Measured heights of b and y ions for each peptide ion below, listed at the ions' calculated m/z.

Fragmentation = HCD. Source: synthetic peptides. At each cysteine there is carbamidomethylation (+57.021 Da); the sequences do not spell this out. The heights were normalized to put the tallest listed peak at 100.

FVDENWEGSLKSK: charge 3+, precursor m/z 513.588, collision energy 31
147.113 14 y1
234.145 31 y2
238.166 2 y4 2+
247.144 28 b2
281.682 3 y5 2+
310.192 8 y6 2+
362.171 8 b3
362.240 15 y3
467.753 5 y8 2+
475.324 10 y4
491.214 3 b4
524.775 18 y9 2+
562.356 12 y5
589.296 14 y10 2+
605.257 11 b5
619.377 100 y6
646.810 69 y11 2+
696.344 27 y12 2+
748.420 60 y7
791.336 6 b6
934.499 30 y8
1048.542 16 y9
1177.585 3 y10

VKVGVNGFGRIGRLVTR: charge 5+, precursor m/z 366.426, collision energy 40
175.119 100 y1
228.171 30 b2
276.167 32 y2
322.714 4 y5 2+
324.214 3 y8 3+
343.221 48 y9 3+
351.224 26 y6 2+
375.235 42 y3
384.261 15 b4
392.244 13 y10 3+
395.568 2 b12 3+
407.767 38 y7 2+
411.251 53 y11 3+
429.745 5 b9 2+
449.265 36 y12 3+
482.288 7 y13 3+
488.319 48 y4
501.295 26 y14 3+
514.328 3 y9 2+
534.318 12 y15 3+
564.338 4 b11 2+
587.862 3 y10 2+
616.373 5 y11 2+
673.394 10 y12 2+
751.439 2 y14 2+

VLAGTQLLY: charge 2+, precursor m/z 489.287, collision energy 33
182.081 100 y1
213.160 23 b2
284.197 5 b3
295.165 33 y2
341.218 7 b4
442.266 7 b5
570.325 51 b6
683.409 29 b7